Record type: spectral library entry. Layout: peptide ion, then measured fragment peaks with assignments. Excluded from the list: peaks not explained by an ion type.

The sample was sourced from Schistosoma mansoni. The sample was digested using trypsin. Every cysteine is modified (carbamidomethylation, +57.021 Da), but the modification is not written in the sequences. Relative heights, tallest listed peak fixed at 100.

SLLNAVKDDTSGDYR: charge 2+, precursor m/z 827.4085
1340.614 = 14 = y12
1155.521 = 17 = y10
1056.459 = 54 = y9
928.363 = 29 = y8
813.331 = 25 = y7
698.306 = 21 = y6
499.288 = 16 = b5
338.182 = 100 = y2
299.172 = 15 = internal LNA
201.123 = 38 = b2
183.113 = 8 = b2-H2O
175.119 = 60 = y1
173.128 = 39 = a2
158.092 = 17 = y1-NH3
136.076 = 81 = imm Y
Confidence in the match: 0.99